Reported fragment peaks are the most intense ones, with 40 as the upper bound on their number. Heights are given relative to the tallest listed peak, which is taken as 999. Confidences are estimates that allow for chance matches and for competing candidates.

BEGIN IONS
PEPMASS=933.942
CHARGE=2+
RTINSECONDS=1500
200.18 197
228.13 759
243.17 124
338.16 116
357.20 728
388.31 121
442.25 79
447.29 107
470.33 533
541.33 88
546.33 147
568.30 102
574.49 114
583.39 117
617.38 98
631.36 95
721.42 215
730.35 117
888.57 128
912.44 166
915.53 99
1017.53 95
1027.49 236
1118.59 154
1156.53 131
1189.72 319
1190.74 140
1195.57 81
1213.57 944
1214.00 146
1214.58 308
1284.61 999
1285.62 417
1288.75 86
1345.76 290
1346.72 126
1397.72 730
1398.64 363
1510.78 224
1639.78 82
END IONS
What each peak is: {"338.16": "y2 +YR", "568.30": "y4 +TE", "912.44": "y7 +NTE", "1027.49": "y8 +D", "1156.53": "y9 +E", "1213.57": "y10 +G", "1284.61": "y11 +A", "1397.72": "y12 +I", "1510.78": "y13 +I", "1639.78": "y14 +E", "228.13": "b2 +NL", "357.20": "b3 +E", "470.33": "b4 +I", "583.39": "b5 +I", "1195.57": "y10-H2O", "200.18": "a2", "442.25": "a4", "1285.62": "y11 M+1", "1398.64": "y12 M+1"}
Ranked matches:
1. NLEIIAGEDNTETEYR, probability 0.99
Elemental formula: C78H123N21O32; Theoretical neutral mass: 1865.8643 Da; Intensity explained: 69%; Bonds covered: 10 of 15; Source protein: tRNA (guanine(37)-N(1))-methyltransferase (Nmar_0294, A9A406); Location: 73-88; Species: Nitrosopumilus maritimus

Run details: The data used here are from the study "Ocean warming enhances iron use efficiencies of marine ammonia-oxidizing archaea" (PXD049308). Source organism: Nitrosopumilus maritimus SCM1. Protease: trypsin. Acquired on Orbitrap Fusion. MS2 resolution: low (0.5 m/z tolerance).